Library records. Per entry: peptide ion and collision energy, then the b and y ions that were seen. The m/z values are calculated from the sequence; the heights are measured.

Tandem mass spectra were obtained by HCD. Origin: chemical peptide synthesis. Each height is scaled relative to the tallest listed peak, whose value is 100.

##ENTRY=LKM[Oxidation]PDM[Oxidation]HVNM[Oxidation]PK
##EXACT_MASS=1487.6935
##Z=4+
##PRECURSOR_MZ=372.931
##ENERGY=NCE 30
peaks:
147.113:44 [y1]
195.114:30 [b3^2]
242.186:37 [b2]
244.166:100 [y2]
367.500:6 [y9^3]
371.189:32 [y6^2]
389.222:20 [b3]
391.201:10 [y3]
444.707:39 [y7^2]
459.210:37 [y11^3]
502.220:9 [y8^2]
505.244:81 [y4]
550.747:76 [y9^2]
604.312:59 [y5]
624.265:8 [y10^2]
741.371:17 [y6]

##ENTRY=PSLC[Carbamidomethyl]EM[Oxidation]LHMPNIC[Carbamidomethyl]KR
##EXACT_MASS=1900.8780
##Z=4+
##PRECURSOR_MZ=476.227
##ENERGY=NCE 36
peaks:
175.119:38 [y1]
185.092:22 [b2]
288.668:3 [y4^2]
298.176:9 [b3]
303.214:17 [y2]
394.216:12 [y6^2]
458.207:11 [b4]
463.245:54 [y3]
492.717:6 [b8^2]
528.266:3 [y8^2]
558.238:3 [b9^2]
576.329:20 [y4]
587.249:13 [b5]
658.325:3 [y10^2]
690.372:11 [y5]
787.424:100 [y6]
802.862:7 [y12^2]
918.465:14 [y7]
1055.524:9 [y8]

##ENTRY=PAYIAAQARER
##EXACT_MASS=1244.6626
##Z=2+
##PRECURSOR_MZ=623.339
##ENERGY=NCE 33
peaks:
169.097:73 [b2]
175.119:45 [y1]
304.162:10 [y2]
330.183:1 [y5^2]
332.160:100 [b3]
365.701:3 [y6^2]
401.220:7 [y7^2]
445.245:19 [b4]
457.762:11 [y8^2]
460.263:2 [y3]
471.761:1 [b9^2]
516.282:13 [b5]
531.300:8 [y4]
539.294:36 [y9^2]
574.812:25 [y10^2]
587.319:6 [b6]
659.358:9 [y5]
715.377:2 [b7]
730.395:18 [y6]
786.414:1 [b8]
801.433:32 [y7]
914.517:14 [y8]
942.516:4 [b9]
1071.558:17 [b10]
1077.580:10 [y9]
1148.617:5 [y10]

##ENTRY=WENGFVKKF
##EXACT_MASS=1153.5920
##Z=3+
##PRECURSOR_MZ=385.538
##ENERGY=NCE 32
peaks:
166.086:100 [y1]
261.176:17 [y4^2]
294.181:100 [y2]
316.129:9 [b2]
334.710:12 [y5^2]
363.221:18 [y6^2]
420.242:19 [y7^2]
422.276:79 [y3]
430.172:13 [b3]
484.764:12 [y8^2]
521.345:40 [y4]
668.413:13 [y5]
725.434:20 [y6]

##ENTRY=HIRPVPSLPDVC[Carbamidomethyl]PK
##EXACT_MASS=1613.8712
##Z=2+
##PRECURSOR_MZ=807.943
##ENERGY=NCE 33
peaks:
147.113:18 [y1]
244.166:100 [y2]
251.150:7 [b2]
394.232:3 [b7^2]
404.196:36 [y3]
407.251:13 [b3]
450.774:13 [b8^2]
499.301:2 [b9^2]
503.265:31 [y4]
556.814:32 [b10^2]
603.373:9 [b5]
606.348:13 [b11^2]
682.871:2 [y12^2]
686.364:11 [b12^2]
715.344:16 [y6]
739.413:2 [y13^2]
787.457:8 [b7]
828.428:2 [y7]
900.541:35 [b8]
915.460:2 [y8]
1012.513:7 [y9]
1112.621:73 [b10]
1208.634:7 [y11]
1211.690:17 [b11]
1364.735:2 [y12]
1371.720:11 [b12]

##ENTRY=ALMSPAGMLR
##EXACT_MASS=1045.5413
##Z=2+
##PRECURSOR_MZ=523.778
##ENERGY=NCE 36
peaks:
175.119:16 [y1]
185.128:46 [b2]
288.203:2 [y2]
316.169:5 [b3]
322.681:35 [y6^2]
366.197:3 [y7^2]
403.201:2 [b4]
419.243:2 [y3]
476.265:17 [y4]
488.259:1 [y9^2]
547.302:24 [y5]
644.355:100 [y6]
731.387:67 [y7]
862.427:69 [y8]

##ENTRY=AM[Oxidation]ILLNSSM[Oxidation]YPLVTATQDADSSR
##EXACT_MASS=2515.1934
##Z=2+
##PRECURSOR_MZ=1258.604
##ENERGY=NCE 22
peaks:
175.119:3 [y1]
332.164:13 [b3]
349.183:18 [y3]
445.248:21 [b4]
464.210:11 [y4]
535.247:7 [y5]
558.332:22 [b5]
650.274:16 [y6]
672.375:20 [b6]
759.407:6 [b7]
778.333:16 [y7]
879.380:32 [y8]
879.404:32 [y16^2]
950.417:36 [y9]
979.942:3 [y18^2]
993.474:19 [b9]
1036.484:18 [y19^2]
1051.465:100 [y10]
1093.026:15 [y20^2]
1149.568:12 [y21^2]
1150.533:28 [y11]
1156.538:57 [b10]
1360.670:92 [y13]
1366.675:12 [b12]
1465.743:45 [b13]
1523.734:31 [y14]
1566.791:14 [b14]
1637.828:5 [b15]
1670.769:12 [y15]
1757.801:5 [y16]
1844.833:21 [y17]
1958.876:20 [y18]

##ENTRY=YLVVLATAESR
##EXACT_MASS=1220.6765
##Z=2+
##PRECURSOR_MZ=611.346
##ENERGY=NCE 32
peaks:
175.119:4 [y1]
262.151:15 [y2]
277.155:100 [b2]
376.223:43 [b3]
391.194:4 [y3]
462.231:9 [y4]
475.292:8 [b4]
563.278:30 [y5]
588.376:1 [b5]
634.315:71 [y6]
747.400:92 [y7]
846.468:85 [y8]
945.536:73 [y9]
1058.620:5 [y10]

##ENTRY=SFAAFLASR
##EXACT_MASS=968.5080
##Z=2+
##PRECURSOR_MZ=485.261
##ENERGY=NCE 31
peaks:
175.119:5 [y1]
235.108:49 [b2]
262.151:5 [y2]
297.174:2 [y5^2]
306.145:30 [b3]
333.188:16 [y3]
377.182:5 [b4]
446.272:23 [y4]
524.250:1 [b5]
593.341:45 [y5]
664.378:52 [y6]
735.415:100 [y7]
882.483:1 [y8]

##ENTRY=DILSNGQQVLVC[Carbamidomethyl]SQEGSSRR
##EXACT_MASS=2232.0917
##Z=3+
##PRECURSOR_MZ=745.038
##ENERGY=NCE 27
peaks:
175.119:3 [y1]
229.118:31 [b2]
342.202:9 [b3]
429.234:4 [b4]
533.738:3 [y9^2]
583.273:5 [y10^2]
639.815:7 [y11^2]
689.349:7 [y12^2]
728.357:1 [b7]
753.378:13 [y13^2]
817.407:8 [y14^2]
845.918:29 [y15^2]
902.940:38 [y16^2]
946.456:100 [y17^2]
1002.998:51 [y18^2]

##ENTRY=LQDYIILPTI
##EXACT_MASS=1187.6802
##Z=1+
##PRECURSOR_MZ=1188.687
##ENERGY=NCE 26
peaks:
233.150:3 [y2]
242.150:5 [b2]
330.202:23 [y3]
357.177:8 [b3]
443.286:22 [y4]
520.240:24 [b4]
556.370:2 [y5]
633.324:62 [b5]
746.408:100 [b6]
859.492:56 [b7]
956.545:2 [b8]
1057.593:2 [b9]

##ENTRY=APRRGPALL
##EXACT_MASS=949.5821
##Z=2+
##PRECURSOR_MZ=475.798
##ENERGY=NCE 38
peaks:
132.102:97 [y1]
169.097:34 [b2]
241.153:25 [b4^2]
245.186:82 [y2]
269.664:20 [b5^2]
318.190:15 [b6^2]
325.198:18 [b3]
353.709:100 [b7^2]
391.753:12 [y7^2]
410.251:63 [b8^2]
413.276:12 [y4]
440.280:51 [y8^2]
481.299:19 [b4]
538.321:11 [b5]
626.398:36 [y6]
635.374:12 [b6]
706.411:13 [b7]

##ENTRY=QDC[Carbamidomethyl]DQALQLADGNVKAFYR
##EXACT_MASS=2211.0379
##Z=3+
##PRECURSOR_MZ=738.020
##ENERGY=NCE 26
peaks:
175.119:4 [y1]
244.093:19 [b2]
338.182:3 [y2]
342.695:3 [y5^2]
392.229:1 [y6^2]
404.123:12 [b3]
449.251:2 [y7^2]
477.761:30 [y8^2]
485.251:4 [y3]
519.150:20 [b4]
535.275:21 [y9^2]
556.288:12 [y4]
570.793:42 [y10^2]
627.336:69 [y11^2]
647.209:4 [b5]
684.383:12 [y5]
691.365:80 [y12^2]
718.246:6 [b6]
747.907:100 [y13^2]
783.425:90 [y14^2]
831.330:3 [b7]
847.455:27 [y15^2]
904.968:29 [y16^2]
954.516:14 [y8]
959.389:4 [b8]
984.983:37 [y17^2]
1042.497:15 [y18^2]
1069.542:14 [y9]
1072.473:1 [b9]
1140.580:13 [y10]
1253.664:8 [y11]
1258.537:1 [b11]
1381.722:3 [y12]